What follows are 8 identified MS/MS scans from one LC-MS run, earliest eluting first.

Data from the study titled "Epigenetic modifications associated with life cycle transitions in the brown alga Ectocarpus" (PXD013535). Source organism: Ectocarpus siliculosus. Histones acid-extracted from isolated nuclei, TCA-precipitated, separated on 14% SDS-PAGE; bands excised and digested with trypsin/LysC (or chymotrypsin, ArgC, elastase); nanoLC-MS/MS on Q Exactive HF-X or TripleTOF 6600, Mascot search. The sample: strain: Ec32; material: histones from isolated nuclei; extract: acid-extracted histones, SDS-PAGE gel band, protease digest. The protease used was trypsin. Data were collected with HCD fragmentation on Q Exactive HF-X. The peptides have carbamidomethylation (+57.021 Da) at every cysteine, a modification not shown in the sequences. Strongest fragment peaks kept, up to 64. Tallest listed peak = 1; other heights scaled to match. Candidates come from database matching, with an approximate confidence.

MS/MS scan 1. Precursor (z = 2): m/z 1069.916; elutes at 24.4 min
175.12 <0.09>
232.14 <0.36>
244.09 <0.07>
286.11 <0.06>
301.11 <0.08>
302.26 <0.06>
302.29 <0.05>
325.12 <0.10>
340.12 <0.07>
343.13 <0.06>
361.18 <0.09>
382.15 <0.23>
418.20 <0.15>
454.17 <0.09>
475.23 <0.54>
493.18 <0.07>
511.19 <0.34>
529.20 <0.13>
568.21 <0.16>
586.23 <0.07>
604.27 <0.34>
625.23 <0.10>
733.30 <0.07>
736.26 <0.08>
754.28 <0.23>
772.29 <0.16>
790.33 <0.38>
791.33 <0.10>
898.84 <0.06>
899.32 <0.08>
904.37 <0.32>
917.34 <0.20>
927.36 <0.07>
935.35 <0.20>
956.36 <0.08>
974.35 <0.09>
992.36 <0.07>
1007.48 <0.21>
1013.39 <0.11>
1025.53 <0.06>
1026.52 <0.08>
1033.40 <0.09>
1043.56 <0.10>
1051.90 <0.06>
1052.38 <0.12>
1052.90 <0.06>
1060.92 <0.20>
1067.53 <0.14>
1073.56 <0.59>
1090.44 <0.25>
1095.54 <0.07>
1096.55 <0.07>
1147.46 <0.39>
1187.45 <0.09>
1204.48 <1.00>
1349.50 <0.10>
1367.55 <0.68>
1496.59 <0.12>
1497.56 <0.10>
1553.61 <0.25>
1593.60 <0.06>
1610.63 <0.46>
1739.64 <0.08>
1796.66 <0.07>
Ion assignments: 175.12: y1+ +R, 232.14: y2+ +G, 361.18: y3+ +E, 418.20: y4+ +G, 475.23: y5+ +G, 604.27: y6+ +E, 733.30: y7+ +E, 790.33: y8+ +G, 904.37: y9+ +N, 1033.40: y10+ +E, 1090.44: y11+ +G, 1147.46: y12+ +G, 1204.48: y13+ +G, 1367.55: y14+ +Y, 1496.59: y15+ +E, 1553.61: y16+ +G, 1610.63: y17+ +G, 1796.66: y19+ +GE, 898.84: y19++, 927.36: y20++ +G, 286.11: b5+, 343.13: b6+ +G, 529.20: b8+ +GE, 586.23: b9+ +G, 772.29: b11+ +GE, 935.35: b12+ +Y, 992.36: b13+ +G, 1349.50: b17+, 1187.45: y13-NH3+, 1593.60: y17-NH3+, 325.12: b6-H2O+, 382.15: b7-H2O+, 511.19: b8-H2O+, 568.21: b9-H2O+, 625.23: b10-H2O+, 754.28: b11-H2O+, 917.34: b12-H2O+, 974.35: b13-H2O+, 1060.92: precursor-H2O++, 244.09: EN internal, 301.11: GEN internal
Putative peptide: GGGGGGGEGGEYGGGENGEEGGEGR - 99%
Theoretical neutral mass: 2137.8169 Da; Taxon: Ectocarpus siliculosus; Neutral mass: 2137.817 Da

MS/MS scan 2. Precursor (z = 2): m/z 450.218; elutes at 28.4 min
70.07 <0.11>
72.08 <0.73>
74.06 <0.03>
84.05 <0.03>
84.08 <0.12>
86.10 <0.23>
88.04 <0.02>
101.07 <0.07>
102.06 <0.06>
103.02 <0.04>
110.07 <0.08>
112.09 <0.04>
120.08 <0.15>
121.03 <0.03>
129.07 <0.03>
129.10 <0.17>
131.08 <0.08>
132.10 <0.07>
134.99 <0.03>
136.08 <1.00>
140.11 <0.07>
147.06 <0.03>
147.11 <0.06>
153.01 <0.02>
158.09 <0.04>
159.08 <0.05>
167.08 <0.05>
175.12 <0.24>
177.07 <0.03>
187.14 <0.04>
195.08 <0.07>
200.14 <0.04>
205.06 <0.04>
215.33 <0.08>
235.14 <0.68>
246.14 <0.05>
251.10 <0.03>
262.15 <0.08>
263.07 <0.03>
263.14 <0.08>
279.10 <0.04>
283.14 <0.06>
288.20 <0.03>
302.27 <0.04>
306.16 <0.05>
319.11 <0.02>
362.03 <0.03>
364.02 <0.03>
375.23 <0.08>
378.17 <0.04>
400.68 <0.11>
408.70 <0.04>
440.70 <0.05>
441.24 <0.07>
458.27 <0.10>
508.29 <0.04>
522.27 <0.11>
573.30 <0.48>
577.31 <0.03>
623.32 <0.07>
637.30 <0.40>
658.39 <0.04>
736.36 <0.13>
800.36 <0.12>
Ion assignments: 175.12: y1+ +R, 262.15: y2+ +S, 375.23: y3+ +I, 522.27: y4+ +M[Oxidation], 637.30: y5+ +D, 800.36: y6+ +Y, 400.68: y6++, 263.14: b2+ +VY, 378.17: b3+ +D, 158.09: y1-NH3+, 458.27: y4-CH4SO+, 573.30: y5-CH4SO+, 736.36: y6-CH4SO+, 235.14: a2+, 251.10: YD-CO internal, 263.07: DM[Oxidation] internal, 279.10: YD internal, 72.08: V immonium, 86.10: L/I immonium, 88.04: D immonium, 112.09: R-NH3 immonium, 136.08: Y immonium
Putative peptide: VYDM[Oxidation]ISR - 99%
Theoretical neutral mass: 898.4219 Da; Taxon: Ectocarpus siliculosus; Neutral mass: 898.421 Da

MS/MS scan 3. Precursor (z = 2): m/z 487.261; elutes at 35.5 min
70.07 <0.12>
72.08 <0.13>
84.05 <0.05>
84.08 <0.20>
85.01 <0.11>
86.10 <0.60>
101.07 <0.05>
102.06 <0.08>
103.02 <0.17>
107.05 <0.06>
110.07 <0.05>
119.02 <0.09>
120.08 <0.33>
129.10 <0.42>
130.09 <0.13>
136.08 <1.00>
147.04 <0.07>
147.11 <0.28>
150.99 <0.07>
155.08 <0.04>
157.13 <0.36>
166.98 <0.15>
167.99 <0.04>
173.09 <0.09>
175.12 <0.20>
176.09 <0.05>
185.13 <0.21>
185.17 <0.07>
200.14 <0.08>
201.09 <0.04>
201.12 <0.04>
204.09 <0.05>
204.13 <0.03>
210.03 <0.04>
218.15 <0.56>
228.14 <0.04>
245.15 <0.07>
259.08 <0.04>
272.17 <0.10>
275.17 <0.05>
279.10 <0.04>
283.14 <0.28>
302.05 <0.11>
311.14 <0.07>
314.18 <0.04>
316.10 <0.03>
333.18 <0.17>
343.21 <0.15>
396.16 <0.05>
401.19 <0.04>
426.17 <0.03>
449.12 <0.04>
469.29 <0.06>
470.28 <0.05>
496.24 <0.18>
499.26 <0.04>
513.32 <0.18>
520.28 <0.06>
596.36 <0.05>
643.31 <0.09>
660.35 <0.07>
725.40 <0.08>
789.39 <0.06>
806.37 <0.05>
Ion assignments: 175.12: y1+ +R, 272.17: y2+ +P, 343.21: y3+ +A, 513.32: y5+ +GL, 660.35: y6+ +M[Oxidation], 789.39: y7+ +E, 185.13: b2+ +AL, 314.18: b3+ +E, 596.36: y6-CH4SO+, 725.40: y7-CH4SO+, 157.13: a2+, 70.07: P immonium, 84.05: E-H2O immonium, 86.10: L/I immonium, 102.06: E immonium
Putative peptide: ALEM[Oxidation]GLAPR - 99%
Theoretical neutral mass: 972.5063 Da; Taxon: Ectocarpus siliculosus; Neutral mass: 972.507 Da

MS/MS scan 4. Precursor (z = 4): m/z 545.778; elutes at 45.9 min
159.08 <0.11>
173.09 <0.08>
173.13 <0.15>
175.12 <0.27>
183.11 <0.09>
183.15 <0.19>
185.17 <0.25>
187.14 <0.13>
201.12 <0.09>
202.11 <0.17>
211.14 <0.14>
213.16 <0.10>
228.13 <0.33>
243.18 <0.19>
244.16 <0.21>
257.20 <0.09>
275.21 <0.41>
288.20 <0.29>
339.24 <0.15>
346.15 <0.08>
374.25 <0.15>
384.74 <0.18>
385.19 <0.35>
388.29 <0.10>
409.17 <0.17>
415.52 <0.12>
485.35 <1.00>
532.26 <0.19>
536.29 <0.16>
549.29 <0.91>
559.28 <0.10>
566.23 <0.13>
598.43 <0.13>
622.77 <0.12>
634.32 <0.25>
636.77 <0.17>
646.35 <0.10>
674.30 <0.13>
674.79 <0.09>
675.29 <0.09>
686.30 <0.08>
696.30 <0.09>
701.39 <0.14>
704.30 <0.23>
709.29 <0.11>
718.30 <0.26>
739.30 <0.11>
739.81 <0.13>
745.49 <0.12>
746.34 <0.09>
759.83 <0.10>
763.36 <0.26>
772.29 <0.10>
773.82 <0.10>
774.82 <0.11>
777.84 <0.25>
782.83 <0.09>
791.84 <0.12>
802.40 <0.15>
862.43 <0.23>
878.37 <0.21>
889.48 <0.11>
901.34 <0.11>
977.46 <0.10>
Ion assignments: 275.21: y2+ +KK, 388.29: y3+ +I, 485.35: y4+ +P, 243.18: y4++, 598.43: y5+ +L, 745.49: y6+ +F, 201.12: b2+ +LS, 559.28: b5+ +SRD, 802.40: b7+ +DK, 636.77: b10++ +M[Oxidation]CY, 718.30: b11++ +Y, 791.84: b12++ +F, 257.20: y2-H2O+, 183.11: b2-H2O+, 709.29: b11-H2O++, 782.83: b12-H2O++, 173.13: a2+, 339.24: PIK internal
Putative peptide: LSSRDDKM[Oxidation]CYYFLPIKK - 99%
Theoretical neutral mass: 2179.0806 Da; Taxon: Ectocarpus siliculosus; Neutral mass: 2179.083 Da

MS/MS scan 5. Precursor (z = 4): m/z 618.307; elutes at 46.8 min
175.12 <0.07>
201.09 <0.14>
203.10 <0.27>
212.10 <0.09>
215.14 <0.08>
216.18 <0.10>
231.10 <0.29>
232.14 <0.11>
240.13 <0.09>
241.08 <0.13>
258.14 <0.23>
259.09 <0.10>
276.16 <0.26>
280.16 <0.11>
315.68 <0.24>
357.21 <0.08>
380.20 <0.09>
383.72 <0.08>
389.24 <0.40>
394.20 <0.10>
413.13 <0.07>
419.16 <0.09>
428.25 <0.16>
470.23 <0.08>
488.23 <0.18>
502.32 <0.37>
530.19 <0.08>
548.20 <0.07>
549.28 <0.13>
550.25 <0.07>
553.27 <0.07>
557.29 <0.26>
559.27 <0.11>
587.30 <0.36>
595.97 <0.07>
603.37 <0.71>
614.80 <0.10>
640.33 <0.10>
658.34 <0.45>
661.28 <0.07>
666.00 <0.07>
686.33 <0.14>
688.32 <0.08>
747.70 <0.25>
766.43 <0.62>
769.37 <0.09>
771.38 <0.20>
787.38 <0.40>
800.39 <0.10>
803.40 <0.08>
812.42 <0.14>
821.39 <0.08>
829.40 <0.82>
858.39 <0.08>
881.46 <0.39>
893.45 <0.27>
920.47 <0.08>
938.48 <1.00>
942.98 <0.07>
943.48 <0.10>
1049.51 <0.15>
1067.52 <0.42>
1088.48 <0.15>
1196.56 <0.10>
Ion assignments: 175.12: y1+ +R, 549.28: y10++, 614.80: y11++ +M, 829.40: y15++, 553.27: y15+++, 893.45: y16++ +K, 595.97: y16+++, 942.98: y17++ +V, 747.70: y21+++, 771.38: y22+++ +A, 800.39: y23+++ +S, 212.10: b3-H2O+, 943.48: y17++ 13C
Putative peptide: ASAGGNQVKPGFQMGGGFRTPSYR - 90%
Theoretical neutral mass: 2469.1972 Da; Taxon: Ectocarpus siliculosus; Neutral mass: 2469.199 Da
Likely also present: TEKEVAEEGDYTLLEK (3+), giving 231.10: b2+, 276.16: y2+, 389.24: y3+, 488.23: b4+, 502.32: y4+, 587.30: b5+, 603.37: y5+, 658.34: b6+, 766.43: y6+, 787.38: b7+, 881.46: y7+, 938.48: y8+, 1067.52: y9+, 1088.48: b10+

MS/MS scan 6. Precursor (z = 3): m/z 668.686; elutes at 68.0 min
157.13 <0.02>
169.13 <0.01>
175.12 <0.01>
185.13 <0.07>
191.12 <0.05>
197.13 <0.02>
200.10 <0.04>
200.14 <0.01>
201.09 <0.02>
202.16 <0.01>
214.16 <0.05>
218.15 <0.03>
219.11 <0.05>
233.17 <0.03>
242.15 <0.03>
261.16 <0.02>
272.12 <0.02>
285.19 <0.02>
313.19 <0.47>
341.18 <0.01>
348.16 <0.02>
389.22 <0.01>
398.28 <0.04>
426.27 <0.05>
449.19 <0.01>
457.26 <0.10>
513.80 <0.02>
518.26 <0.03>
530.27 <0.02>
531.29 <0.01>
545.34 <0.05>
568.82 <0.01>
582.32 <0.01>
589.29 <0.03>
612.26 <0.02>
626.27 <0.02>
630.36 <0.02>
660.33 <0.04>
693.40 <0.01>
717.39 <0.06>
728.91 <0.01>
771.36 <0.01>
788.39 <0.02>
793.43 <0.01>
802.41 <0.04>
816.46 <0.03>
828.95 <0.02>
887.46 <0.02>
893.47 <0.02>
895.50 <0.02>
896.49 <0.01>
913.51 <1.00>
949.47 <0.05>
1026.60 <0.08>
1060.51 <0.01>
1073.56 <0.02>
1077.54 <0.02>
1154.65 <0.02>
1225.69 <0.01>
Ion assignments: 218.15: y2+ +AK, 518.26: y6+, 589.29: y7+ +A, 660.33: y8+ +A, 788.39: y9+ +Q, 887.46: y10+ +V, 1073.56: y12+ +SV, 693.40: y15++ +LAK, 728.91: y16++ +A, 793.43: y17++ +E, 828.95: y18++ +A, 893.47: y19++ +E, 219.11: b2+ +FA, 348.16: b3+ +E, 200.14: y2-H2O+, 771.36: y9-NH3+, 191.12: a2+
Putative peptide: FAEAEALAKSVVQAAGAGDAK - 90%
Theoretical neutral mass: 2003.0324 Da; Taxon: Ectocarpus siliculosus; Neutral mass: 2003.036 Da
Likely also present: FLQFGDVVEQR (2+), giving 175.12: y1+, 261.16: b2+, 389.22: b3+, 531.29: y4+, 630.36: y5+, 802.41: y7+, 949.47: y8+, 1077.54: y9+

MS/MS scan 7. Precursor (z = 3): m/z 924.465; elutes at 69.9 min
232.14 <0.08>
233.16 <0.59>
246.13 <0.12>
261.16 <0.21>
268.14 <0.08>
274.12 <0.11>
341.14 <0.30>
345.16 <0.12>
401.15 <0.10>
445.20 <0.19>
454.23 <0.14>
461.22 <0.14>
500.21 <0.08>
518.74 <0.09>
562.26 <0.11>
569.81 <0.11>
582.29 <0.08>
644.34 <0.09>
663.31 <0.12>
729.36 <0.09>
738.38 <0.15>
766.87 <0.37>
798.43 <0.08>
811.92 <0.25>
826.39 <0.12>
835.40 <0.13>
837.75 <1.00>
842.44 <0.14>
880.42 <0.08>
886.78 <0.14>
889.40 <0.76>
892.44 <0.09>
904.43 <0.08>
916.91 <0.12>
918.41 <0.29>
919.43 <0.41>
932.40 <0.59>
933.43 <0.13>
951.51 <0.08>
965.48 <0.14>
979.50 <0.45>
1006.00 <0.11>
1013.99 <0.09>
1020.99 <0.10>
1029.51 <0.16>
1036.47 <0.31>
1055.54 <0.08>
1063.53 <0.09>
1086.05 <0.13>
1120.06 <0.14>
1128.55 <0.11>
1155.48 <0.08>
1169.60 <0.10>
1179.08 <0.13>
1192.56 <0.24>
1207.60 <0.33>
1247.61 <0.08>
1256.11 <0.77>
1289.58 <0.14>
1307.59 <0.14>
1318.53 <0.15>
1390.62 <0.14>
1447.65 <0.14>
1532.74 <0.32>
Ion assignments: 232.14: y2+ +GR, 562.26: y5+ +SNE, 663.31: y6+ +T, 889.40: y8+ +PE, 445.20: y8++, 1036.47: y9+ +F, 518.74: y9++, 1192.56: y11+ +GV, 1307.59: y12+ +D, 1532.74: y14+ +PK, 766.87: y14++, 835.40: y15++ +H, 965.48: y17++ +FL, 1029.51: y18++ +Q, 1086.05: y19++ +I, 1179.08: y21++ +GE, 1207.60: y22++ +G, 1256.11: y23++ +P, 837.75: y23+++, 261.16: b2+ +IF, 842.44: b8+, 1289.58: y12-H2O+, 826.39: y15-H2O++, 1020.99: y18-NH3++, 1247.61: y23-NH3++, 233.16: a2+, 341.14: PGGE internal, 454.23: PGGEI internal, 582.29: PGGEIQ internal, 644.34: PKDGVF internal
Putative peptide: IFPGGEIQFLHPKDGVFPETSNEGR - 99%
Theoretical neutral mass: 2770.3715 Da; Taxon: Ectocarpus siliculosus; Neutral mass: 2770.373 Da

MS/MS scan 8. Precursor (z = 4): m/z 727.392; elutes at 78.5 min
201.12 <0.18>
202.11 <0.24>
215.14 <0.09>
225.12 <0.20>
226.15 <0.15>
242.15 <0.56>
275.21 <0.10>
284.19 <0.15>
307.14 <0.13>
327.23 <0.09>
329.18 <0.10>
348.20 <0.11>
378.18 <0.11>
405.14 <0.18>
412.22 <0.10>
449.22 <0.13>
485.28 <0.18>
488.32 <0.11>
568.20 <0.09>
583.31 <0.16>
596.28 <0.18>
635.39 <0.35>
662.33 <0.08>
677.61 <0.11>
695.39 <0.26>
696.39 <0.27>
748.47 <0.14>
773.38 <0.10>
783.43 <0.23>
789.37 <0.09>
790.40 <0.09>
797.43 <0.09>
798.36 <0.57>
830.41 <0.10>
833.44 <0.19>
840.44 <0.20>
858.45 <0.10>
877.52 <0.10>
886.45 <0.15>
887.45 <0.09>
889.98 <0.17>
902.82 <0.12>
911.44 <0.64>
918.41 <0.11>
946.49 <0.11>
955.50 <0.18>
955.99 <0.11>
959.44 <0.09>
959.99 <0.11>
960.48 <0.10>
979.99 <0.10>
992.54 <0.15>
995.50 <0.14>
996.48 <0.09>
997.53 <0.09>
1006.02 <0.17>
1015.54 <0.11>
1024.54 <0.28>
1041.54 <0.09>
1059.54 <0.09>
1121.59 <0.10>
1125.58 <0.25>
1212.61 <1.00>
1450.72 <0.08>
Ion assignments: 275.21: y2+ +KK, 488.32: y4+ +NV, 635.39: y5+ +F, 748.47: y6+ +I, 877.52: y7+ +E, 992.54: y8+ +D, 1121.59: y9+ +E, 1450.72: y12+ +SEL, 833.44: y14++ +SK, 889.98: y15++ +L, 955.50: y16++ +M, 1006.02: y17++ +T, 902.82: y23+++, 201.12: b2+ +SL, 783.43: b7+, 1015.54: b18++, 946.49: y16-H2O++, 583.31: PKIDE internal, 696.39: PKIDEI internal
Putative peptide: SLPKIDEITMLSKSELEDEIFNVKK - 99%
Theoretical neutral mass: 2905.5358 Da; Taxon: Ectocarpus siliculosus; Neutral mass: 2905.539 Da